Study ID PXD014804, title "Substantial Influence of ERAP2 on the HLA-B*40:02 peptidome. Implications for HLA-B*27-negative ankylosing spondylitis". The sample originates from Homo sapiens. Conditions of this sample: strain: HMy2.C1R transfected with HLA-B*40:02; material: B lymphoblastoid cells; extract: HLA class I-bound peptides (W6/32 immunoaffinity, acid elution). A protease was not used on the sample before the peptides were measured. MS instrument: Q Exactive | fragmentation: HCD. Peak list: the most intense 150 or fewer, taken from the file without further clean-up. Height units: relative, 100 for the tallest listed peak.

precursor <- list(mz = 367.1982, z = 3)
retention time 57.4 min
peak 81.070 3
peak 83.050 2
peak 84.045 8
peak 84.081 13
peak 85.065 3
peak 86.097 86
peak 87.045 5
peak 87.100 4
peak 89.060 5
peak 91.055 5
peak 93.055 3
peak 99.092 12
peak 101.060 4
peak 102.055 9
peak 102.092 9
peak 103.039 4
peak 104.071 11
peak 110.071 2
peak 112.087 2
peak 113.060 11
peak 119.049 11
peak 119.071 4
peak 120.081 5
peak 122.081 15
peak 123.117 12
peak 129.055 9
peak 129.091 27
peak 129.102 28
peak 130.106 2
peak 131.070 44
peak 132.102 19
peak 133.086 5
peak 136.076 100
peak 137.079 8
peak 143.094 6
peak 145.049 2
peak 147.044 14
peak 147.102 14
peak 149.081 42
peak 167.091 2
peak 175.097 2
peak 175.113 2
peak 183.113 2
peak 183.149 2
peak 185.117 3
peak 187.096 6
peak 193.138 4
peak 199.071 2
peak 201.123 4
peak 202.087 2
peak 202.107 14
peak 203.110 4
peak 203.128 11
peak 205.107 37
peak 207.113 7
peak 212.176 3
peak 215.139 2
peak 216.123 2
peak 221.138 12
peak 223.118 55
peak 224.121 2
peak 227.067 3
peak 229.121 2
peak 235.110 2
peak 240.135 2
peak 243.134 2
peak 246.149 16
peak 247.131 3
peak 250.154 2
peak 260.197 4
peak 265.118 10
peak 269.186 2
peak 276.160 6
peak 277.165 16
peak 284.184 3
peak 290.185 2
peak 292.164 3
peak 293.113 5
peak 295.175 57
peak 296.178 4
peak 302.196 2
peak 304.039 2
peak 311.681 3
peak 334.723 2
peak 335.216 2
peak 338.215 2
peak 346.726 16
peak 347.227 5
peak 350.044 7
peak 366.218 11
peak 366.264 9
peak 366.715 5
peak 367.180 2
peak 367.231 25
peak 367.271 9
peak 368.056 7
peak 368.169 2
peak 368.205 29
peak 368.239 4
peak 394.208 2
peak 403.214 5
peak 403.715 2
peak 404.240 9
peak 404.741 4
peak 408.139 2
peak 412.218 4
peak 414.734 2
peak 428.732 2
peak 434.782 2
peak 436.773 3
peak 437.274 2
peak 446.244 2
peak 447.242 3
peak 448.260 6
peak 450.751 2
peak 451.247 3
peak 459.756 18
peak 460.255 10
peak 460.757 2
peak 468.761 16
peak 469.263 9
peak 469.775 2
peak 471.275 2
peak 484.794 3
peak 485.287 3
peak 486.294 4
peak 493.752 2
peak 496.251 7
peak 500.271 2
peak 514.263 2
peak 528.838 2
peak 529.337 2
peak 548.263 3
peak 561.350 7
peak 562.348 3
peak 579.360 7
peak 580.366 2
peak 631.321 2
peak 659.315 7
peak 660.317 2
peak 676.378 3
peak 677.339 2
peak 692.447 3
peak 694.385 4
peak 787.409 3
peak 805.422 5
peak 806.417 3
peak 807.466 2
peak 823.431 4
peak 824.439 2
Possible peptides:
1. YEDLRYKL	very high
Mods: none
Molecular formula: C51H78N12O15
Share of listed intensity explained: 32%
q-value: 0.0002
Source protein: Ubiquitin-conjugating enzyme E2 C (UBE2C, O00762)
Position in protein: 74-81
Peak identities: 84.045 is immonium E-H2O; 84.081 is immonium K-NH3; 86.097 is immonium L/I; 87.100 is immonium L/I M+1; 102.055 is immonium E; 112.087 is immonium R-NH3; 132.102 is y1; 136.076 is immonium Y; 137.079 is immonium Y M+1; 260.197 is y2; 265.118 is a2; 290.185 is y4++; 293.113 is b2; 338.215 is y5-NH3++; 346.726 is y5++; 347.227 is y5++ M+1; 404.240 is y6++; 404.741 is y6++ M+1; 408.139 is b3; 459.756 is y7-H2O++; 460.255 is y7-H2O++ M+1; 460.757 is y7-H2O++ M+2; 468.761 is y7++; 469.263 is y7++ M+1; 514.263 is int EDLR; 561.350 is y4-H2O; 562.348 is y4-H2O M+1; 579.360 is y4; 580.366 is y4 M+1; 659.315 is b5-H2O; 660.317 is b5-H2O M+1; 692.447 is y5; 807.466 is y6